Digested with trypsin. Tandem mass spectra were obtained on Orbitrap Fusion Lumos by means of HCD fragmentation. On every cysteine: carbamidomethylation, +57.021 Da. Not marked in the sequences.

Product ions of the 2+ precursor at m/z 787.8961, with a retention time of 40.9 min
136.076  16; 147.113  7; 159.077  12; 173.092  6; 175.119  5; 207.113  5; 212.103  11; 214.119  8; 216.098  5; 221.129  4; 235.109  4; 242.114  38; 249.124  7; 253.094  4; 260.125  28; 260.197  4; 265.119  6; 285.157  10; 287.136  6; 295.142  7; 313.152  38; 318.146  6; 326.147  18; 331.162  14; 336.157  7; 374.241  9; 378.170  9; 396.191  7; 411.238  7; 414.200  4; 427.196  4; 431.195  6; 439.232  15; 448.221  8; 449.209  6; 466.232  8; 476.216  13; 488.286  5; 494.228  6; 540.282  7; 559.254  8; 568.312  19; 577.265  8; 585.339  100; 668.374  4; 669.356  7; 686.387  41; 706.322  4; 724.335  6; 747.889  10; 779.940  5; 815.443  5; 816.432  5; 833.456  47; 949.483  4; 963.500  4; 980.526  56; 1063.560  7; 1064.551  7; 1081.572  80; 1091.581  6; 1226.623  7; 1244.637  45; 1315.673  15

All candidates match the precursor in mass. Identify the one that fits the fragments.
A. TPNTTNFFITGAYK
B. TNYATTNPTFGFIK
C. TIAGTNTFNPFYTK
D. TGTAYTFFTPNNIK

D, that is, TGTAYTFFTPNNIK. Series b and y, matched ions: 3 for A, 3 for B, 1 for C and 15 for D.

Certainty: confident, 99%
Ion assignments: immonium Y 136.076; y1+ 147.113; b2+ 159.077; int(TA) 173.092; int(AY-CO) 207.113; int(PN) 212.103; int(TF-CO) 221.129; int(AY) 235.109; b3-H2O+ 242.114; int(TF) 249.124; b3+ 260.125; y2+ 260.197; int(YT) 265.119; b4-H2O+ 313.152; int(TAY-H2O) 318.146; int(PNN) 326.147; b4+ 331.162; int(TAY) 336.157; y3+ 374.241; int(TFF) 396.191; int(TPNN) 427.196; int(PNNI) 439.232; a5+ 466.232; b5-H2O+ 476.216; y4+ 488.286; b5+ 494.228; int(YTFF) 559.254; y5-NH3+ 568.312; b6-H2O+ 577.265; y5+ 585.339; y6-H2O+ 668.374; y6-NH3+ 669.356; y6+ 686.387; b7-H2O+ 724.335; y7-H2O+ 815.443; y7-NH3+ 816.432; y7+ 833.456; y8-NH3+ 963.500; y8+ 980.526; y9-H2O+ 1063.560; y9-NH3+ 1064.551; y9+ 1081.572; y10-H2O+ 1226.623; y10+ 1244.637; y11+ 1315.673